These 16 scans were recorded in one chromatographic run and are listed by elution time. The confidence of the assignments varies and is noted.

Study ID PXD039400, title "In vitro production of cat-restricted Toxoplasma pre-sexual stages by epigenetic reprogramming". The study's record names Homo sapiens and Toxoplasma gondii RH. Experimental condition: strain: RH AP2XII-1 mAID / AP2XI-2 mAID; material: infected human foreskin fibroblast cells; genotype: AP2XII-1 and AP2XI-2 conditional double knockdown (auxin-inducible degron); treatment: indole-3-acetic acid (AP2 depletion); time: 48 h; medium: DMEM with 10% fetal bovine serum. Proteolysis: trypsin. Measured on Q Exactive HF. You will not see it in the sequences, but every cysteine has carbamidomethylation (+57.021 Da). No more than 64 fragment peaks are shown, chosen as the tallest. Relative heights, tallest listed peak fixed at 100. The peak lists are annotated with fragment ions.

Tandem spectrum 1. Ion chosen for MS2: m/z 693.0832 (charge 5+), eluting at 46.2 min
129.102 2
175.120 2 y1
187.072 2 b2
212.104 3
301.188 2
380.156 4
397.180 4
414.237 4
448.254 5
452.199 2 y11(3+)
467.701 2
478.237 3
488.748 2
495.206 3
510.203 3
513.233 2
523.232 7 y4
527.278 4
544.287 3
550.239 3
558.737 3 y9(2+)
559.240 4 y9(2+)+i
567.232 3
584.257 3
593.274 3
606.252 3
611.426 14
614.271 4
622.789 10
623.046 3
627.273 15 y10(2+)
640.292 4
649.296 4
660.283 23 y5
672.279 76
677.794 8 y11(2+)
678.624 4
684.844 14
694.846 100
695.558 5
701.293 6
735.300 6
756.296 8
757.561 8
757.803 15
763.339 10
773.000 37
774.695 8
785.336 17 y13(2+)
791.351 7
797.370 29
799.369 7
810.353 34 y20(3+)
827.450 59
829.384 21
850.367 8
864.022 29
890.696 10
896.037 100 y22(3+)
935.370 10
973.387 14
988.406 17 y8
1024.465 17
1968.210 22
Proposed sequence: EGAGTQDDPCIDRDECATNTHQCPAHSTCR picked at isotope +2
Probability correct: 0.70
Also possible: EGAGTQDDPCIDRDECATN[Deamidated]THQCPAHSTCR picked at isotope +1 (0.15)
Deamidation and a 13C precursor both add about 1 Da.

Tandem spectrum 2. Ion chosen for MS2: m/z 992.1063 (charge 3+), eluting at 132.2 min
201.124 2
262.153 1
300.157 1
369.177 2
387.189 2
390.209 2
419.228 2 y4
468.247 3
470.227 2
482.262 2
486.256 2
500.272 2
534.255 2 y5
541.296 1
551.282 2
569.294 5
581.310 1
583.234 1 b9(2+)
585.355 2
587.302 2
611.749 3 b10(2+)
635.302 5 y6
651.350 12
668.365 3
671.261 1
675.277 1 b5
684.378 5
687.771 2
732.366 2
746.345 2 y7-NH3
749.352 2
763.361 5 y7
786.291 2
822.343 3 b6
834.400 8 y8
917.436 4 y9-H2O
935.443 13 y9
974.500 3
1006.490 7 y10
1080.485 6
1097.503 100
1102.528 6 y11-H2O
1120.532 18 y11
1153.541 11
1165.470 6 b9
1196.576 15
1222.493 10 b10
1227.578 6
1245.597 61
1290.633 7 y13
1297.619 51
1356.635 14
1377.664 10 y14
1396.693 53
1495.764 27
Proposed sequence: CVFMHFNNDGCTLSGINATAQTDANSK picked at isotope +1
Probability correct: 0.99
Formula: C122H189N37O44S3 | Bonds covered: 14 of 26

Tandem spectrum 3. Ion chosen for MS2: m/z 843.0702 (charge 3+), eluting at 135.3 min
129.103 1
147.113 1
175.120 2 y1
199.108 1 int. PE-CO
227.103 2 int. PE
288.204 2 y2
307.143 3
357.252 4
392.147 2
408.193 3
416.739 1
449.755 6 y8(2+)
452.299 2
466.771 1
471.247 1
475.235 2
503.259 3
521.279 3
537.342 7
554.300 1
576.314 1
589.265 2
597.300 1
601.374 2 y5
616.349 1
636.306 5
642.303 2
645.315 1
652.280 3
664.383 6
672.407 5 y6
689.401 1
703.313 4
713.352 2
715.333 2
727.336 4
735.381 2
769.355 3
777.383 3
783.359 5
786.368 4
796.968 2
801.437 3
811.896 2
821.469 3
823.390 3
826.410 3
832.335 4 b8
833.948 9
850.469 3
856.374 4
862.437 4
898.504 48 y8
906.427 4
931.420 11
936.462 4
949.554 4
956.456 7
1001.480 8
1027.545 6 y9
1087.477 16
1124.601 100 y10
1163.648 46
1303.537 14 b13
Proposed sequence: SEGDEKGEVAGEDVPEPEALAELR picked at isotope +1
Probability correct: 0.90
Formula: C105H168N28O44 | Bonds covered: 9 of 23

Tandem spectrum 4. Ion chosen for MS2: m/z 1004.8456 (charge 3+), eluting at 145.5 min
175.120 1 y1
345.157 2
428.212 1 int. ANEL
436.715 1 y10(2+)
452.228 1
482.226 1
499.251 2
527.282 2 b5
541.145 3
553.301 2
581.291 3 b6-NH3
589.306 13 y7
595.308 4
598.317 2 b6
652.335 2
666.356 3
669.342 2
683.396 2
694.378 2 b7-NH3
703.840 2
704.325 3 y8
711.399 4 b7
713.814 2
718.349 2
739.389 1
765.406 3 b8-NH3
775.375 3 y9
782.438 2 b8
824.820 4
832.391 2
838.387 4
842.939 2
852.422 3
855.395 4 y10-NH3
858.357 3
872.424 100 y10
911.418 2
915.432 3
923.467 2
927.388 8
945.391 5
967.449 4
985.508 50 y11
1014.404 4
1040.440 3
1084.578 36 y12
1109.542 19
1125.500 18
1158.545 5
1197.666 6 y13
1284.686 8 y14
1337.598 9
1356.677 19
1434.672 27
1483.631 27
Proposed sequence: VANELALASPQSGDGSTQSLVLPADGAAAGSR picked at isotope +2
Probability correct: 0.90
Formula: C125H208N38O48 | Bonds covered: 13 of 31

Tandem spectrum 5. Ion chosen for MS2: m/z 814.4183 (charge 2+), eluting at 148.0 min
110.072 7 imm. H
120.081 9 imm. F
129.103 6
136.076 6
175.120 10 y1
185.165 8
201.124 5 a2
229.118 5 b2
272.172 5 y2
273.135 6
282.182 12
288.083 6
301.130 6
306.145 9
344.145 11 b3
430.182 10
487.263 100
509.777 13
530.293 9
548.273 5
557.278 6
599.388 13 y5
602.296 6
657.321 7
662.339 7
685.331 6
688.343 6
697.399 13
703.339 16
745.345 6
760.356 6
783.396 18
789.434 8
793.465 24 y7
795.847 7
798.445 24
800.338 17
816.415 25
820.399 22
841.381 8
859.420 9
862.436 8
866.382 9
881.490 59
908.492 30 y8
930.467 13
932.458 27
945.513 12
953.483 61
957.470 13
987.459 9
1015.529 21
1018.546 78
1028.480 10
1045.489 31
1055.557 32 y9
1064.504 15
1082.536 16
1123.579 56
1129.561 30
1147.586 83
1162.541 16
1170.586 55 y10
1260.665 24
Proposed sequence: IDDLDFDGHLLTPR picked at isotope +1
Probability correct: 0.99
Formula: C72H111N19O24 | Bonds covered: 9 of 13

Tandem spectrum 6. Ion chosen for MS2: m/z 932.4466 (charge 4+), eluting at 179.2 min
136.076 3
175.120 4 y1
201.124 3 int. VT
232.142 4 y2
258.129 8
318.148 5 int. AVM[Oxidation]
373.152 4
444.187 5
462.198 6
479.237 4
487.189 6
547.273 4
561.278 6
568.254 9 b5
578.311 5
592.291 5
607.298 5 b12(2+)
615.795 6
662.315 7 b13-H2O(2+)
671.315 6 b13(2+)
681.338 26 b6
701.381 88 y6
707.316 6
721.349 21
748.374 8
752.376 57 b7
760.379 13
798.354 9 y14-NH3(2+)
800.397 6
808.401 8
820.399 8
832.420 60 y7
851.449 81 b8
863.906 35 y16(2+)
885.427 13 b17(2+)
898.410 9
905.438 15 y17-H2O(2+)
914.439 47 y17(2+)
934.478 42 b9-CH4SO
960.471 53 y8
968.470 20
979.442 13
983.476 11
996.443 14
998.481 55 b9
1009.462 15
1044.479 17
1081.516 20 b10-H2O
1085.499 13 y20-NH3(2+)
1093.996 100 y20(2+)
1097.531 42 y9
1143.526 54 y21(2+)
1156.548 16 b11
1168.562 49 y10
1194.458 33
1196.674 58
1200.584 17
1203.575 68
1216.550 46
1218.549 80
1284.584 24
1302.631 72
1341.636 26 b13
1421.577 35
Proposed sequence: AMLHDIAVM[Oxidation]TGGQVVTEETGGSLEDAHQMPQMLGR picked at isotope +1
Probability correct: 0.99
Formula: C154H253N45O54S4 | Bonds covered: 20 of 34

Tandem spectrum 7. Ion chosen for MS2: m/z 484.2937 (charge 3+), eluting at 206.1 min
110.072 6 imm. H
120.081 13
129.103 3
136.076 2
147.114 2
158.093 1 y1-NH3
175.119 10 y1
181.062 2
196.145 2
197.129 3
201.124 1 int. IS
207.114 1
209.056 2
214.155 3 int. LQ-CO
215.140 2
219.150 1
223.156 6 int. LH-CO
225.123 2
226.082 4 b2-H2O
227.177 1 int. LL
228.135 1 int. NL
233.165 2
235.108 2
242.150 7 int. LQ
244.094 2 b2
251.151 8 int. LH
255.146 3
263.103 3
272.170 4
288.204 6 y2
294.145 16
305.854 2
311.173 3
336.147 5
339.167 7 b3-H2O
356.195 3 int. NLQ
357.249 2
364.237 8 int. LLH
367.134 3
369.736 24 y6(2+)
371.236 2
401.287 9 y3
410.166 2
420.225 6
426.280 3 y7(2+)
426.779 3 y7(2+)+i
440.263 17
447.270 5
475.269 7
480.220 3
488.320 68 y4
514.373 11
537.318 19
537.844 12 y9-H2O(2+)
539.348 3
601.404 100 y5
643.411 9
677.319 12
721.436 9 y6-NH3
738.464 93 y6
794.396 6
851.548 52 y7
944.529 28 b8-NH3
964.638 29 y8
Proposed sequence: ENLQLLHISLLR picked at isotope +2
Probability correct: 0.99
Formula: C65H113N19O18 | Bonds covered: 9 of 11

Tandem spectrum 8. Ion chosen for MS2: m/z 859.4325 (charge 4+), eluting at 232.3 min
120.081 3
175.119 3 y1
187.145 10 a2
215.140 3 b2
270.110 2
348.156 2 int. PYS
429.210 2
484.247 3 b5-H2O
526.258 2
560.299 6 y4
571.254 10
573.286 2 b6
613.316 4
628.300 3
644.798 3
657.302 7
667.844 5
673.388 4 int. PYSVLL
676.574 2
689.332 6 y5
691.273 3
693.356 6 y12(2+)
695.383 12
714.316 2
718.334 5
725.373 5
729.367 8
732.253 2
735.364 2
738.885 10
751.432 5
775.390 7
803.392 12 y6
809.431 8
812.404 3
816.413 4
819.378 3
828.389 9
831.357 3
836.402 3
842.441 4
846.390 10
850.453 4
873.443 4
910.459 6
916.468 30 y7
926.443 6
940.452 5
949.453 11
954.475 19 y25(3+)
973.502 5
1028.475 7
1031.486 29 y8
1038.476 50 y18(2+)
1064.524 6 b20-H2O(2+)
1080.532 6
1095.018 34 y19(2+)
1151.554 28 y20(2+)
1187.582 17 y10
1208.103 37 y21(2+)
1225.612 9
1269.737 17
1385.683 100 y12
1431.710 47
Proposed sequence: TLESAAPYSVLLLHACAHNPTGVDLNEAQWR picked at isotope +1
Probability correct: 0.90
Formula: C151H233N43O47S | Bonds covered: 14 of 30

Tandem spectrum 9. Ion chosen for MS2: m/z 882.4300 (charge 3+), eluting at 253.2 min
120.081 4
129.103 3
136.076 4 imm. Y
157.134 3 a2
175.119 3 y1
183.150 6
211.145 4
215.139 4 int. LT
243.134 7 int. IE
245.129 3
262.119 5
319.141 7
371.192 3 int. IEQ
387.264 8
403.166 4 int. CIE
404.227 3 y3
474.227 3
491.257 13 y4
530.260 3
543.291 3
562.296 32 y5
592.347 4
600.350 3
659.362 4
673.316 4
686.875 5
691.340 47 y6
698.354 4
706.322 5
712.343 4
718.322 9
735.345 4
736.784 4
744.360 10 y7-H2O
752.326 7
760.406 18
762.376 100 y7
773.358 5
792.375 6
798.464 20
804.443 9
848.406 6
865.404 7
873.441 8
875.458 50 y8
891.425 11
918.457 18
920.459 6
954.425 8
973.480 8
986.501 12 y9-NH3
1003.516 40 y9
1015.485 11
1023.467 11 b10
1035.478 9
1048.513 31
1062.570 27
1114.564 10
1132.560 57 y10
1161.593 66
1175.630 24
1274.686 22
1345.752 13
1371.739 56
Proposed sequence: AISYGSTDIDLTCIEQLAEASQTR picked at isotope +3
Probability correct: 0.90
Formula: C110H180N30O43S | Bonds covered: 10 of 23

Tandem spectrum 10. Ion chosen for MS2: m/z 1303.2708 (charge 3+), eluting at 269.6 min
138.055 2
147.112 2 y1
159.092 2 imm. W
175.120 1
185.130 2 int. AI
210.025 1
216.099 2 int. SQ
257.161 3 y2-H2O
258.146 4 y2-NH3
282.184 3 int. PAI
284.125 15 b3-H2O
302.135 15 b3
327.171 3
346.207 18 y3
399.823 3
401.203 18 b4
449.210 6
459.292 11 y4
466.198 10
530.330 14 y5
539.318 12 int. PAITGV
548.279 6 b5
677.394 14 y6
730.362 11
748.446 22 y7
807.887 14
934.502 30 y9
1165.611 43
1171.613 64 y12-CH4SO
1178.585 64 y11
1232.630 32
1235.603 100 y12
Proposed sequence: DSVVFPAITGVSQQFCTDSWCSAQGPM[Oxidation]GEAFAIAQK picked at isotope +1
Probability correct: 0.85
Formula: C170H256N44O56S3 | Bonds covered: 12 of 35

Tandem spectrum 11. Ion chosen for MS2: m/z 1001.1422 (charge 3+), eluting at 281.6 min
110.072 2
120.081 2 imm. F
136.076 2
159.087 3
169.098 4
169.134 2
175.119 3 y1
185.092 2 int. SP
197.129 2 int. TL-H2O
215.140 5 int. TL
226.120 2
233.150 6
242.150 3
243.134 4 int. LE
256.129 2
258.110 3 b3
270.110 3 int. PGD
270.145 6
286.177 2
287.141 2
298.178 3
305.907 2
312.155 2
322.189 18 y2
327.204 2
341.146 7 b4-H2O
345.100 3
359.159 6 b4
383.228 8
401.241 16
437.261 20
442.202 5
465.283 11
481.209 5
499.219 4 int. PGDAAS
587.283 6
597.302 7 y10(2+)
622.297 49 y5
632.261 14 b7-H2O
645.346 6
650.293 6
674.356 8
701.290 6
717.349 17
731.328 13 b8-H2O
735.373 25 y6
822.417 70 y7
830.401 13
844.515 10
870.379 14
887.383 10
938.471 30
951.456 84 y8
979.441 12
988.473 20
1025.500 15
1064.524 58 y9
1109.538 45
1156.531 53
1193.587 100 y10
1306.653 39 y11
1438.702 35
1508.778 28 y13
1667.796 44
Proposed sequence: DAATFGSVSSPGDAASATTLEIESLGQDFR picked at isotope +1
Probability correct: 0.90
Formula: C127H198N34O50 | Bonds covered: 12 of 29

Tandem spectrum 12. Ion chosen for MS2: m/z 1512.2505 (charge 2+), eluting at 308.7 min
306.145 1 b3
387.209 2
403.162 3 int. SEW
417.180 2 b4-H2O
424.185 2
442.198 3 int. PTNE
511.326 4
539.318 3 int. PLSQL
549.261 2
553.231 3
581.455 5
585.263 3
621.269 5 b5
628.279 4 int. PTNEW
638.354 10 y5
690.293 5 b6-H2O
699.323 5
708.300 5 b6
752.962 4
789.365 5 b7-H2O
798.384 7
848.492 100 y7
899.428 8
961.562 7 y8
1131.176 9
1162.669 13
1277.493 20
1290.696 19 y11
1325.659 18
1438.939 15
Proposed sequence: AFSEWSVQPTNEWAVEAEIPLSQLYK picked at isotope +1
Probability correct: 0.85
Formula: C140H204N32O43 | Bonds covered: 7 of 25

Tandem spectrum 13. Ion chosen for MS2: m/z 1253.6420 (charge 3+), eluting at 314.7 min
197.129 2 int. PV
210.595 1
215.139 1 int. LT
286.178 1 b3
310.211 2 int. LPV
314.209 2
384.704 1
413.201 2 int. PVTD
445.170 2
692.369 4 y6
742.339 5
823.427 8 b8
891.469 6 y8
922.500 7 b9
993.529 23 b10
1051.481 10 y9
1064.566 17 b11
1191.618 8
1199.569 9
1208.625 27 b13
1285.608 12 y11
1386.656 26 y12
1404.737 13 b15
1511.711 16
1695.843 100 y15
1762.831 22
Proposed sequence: TALVTEAHVAAGSPVTDSGNALPVLTSFCQAAQQAFK picked at isotope +1
Probability correct: 0.85
Formula: C164H261N45O54S | Bonds covered: 13 of 36

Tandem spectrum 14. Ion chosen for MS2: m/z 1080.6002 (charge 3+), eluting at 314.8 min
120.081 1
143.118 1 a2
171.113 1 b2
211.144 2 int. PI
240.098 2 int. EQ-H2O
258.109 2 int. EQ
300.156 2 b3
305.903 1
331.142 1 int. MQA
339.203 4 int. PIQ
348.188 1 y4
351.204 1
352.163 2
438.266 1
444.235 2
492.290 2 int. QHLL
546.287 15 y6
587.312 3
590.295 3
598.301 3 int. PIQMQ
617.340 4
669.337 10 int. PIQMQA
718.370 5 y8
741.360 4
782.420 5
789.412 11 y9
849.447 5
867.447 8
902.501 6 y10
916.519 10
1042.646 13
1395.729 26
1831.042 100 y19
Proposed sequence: GIEQPTPIQMQAIPLLLGGQHLLATAPTGSGK picked at isotope +2
Probability correct: 0.70
Also possible: GIEQPTPIQMQAIPLLLGGQ[Deamidated]HLLATAPTGSGK picked at isotope +1 (0.20)
Deamidation and a 13C precursor both add about 1 Da.

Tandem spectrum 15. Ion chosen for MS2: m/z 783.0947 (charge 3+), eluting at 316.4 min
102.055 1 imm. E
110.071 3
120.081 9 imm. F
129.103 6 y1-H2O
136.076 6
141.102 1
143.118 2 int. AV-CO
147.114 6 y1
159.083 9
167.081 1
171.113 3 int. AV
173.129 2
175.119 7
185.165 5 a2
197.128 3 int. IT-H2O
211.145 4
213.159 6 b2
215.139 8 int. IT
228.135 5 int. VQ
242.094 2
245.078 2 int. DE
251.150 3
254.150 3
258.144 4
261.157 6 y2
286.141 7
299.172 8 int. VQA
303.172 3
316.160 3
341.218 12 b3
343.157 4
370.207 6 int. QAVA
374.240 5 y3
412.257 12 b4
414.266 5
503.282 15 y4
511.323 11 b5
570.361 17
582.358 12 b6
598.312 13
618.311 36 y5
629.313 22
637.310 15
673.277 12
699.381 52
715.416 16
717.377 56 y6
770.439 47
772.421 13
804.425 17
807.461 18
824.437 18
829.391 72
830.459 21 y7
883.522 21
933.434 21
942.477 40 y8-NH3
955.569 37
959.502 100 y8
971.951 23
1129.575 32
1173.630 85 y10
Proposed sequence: IVQAVAFSGEGITLELVDELNK picked at isotope +2
Probability correct: 0.99
Formula: C105H173N25O35 | Bonds covered: 14 of 21

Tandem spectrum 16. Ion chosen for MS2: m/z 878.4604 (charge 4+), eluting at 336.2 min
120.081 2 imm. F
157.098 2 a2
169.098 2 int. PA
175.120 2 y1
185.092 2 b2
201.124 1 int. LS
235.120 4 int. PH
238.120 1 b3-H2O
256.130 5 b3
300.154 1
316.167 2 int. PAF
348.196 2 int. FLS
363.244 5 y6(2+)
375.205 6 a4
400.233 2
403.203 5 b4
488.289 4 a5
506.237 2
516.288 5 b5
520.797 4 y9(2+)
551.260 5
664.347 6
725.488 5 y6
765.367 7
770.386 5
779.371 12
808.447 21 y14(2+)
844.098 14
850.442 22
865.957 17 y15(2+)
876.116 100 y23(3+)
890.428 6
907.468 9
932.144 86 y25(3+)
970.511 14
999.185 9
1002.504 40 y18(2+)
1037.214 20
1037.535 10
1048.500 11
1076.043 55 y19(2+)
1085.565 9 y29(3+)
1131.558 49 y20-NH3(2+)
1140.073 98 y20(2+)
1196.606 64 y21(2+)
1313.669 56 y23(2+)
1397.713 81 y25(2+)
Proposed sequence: SPAFLSLPAPHIQFSADDLSLFDAEDRLPLAR picked at isotope +1
Probability correct: 0.90
Formula: C160H245N41O48 | Bonds covered: 15 of 31